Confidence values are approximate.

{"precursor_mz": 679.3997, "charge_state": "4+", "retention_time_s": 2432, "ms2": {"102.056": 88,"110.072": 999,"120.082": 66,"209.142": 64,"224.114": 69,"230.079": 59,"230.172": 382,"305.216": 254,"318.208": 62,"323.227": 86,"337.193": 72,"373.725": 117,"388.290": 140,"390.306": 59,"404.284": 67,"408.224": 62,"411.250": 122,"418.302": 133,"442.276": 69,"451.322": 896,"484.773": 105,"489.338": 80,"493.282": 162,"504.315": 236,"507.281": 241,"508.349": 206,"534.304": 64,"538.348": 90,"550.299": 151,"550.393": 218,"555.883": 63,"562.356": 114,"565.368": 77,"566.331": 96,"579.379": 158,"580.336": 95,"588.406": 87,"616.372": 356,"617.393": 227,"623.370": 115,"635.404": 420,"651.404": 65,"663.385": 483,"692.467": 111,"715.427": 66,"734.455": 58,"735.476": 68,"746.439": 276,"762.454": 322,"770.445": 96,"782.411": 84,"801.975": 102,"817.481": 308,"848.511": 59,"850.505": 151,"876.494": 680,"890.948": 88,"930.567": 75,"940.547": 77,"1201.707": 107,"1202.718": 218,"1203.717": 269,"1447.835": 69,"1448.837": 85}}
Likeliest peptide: (+304.21)-GMGLVNHVFTEDNLK(+304.21)K(+304.21)
Confidence: 90%
Molecular formula: C103[13C]21H203N25[15N]6O33S
Precursor mass error: +10.7 ppm
Bond coverage: 9 of 15
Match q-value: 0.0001
Species: Mus musculus
Order not shown by the fragments: G1-M2, F9-D12, N13-K15
Annotation:
102.056	immonium E
110.072	immonium H
120.082	immonium F
305.216	tag ion
451.322	y1
493.282	b2
507.281	b7++
550.299	b3
555.883	y4++
663.385	b4
734.455	a5
762.454	b5
801.975	y8++
876.494	b6
Probable co-eluting peptide: (+304.21)-GAAIEALNDGELQK(+304.21) (3+, m/z 679.72): b3 504.315, y2 579.379, b4 617.393, y3 692.467, b5 746.439, b6 817.481, b7 930.567

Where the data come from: Sample organism: Mus musculus. Sample conditions: material: medial prefrontal cortex. The digesting enzyme was trypsin. MS/MS acquired on Orbitrap Fusion Lumos.